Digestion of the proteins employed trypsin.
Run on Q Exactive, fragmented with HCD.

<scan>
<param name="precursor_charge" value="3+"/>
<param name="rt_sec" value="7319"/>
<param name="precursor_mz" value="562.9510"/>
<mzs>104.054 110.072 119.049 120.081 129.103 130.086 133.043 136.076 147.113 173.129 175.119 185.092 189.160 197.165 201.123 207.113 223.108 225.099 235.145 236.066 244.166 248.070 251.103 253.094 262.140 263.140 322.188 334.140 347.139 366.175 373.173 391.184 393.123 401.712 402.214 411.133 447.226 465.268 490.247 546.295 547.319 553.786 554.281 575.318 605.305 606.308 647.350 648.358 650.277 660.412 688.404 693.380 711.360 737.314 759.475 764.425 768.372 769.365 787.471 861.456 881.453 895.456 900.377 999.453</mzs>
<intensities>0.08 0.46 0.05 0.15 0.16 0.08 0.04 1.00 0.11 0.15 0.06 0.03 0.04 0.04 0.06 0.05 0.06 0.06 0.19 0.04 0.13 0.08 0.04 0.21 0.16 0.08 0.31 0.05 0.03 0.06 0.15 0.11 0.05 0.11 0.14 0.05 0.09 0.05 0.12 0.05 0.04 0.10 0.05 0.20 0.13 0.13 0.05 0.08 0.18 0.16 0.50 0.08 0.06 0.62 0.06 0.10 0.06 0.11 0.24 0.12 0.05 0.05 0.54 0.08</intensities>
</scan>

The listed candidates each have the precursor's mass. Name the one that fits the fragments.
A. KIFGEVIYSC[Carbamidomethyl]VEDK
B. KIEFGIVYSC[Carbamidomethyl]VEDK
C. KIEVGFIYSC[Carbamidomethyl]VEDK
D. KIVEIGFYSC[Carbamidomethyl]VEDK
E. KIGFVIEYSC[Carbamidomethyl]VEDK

B
b and y ions with a match: 9 for A, 11 for B, 8 for C, 8 for D and 8 for E.

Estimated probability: 99%
Peak assignments: 120.081 [immonium F], 129.103 [y1-H2O], 130.086 [y1-NH3], 133.043 [immonium C(cam)], 136.076 [immonium Y], 147.113 [y1], 223.108 [internal YS-CO], 235.145 [internal VY-CO], 248.070 [internal SC[Carbamidomethyl]], 251.103 [internal YS], 262.140 [y2], 263.140 [internal VY], 334.140 [internal EFG], 347.139 [internal SC[Carbamidomethyl]V], 373.173 [y3-H2O], 391.184 [y3], 393.123 [internal YSC[Carbamidomethyl]-H2O], 411.133 [internal YSC[Carbamidomethyl]], 447.226 [internal IEFG], 490.247 [y4], 575.318 [b5], 650.277 [y5], 660.412 [a6], 688.404 [b6], 737.314 [y6], 759.475 [a7], 787.471 [b7], 900.377 [y7], 999.453 [y8]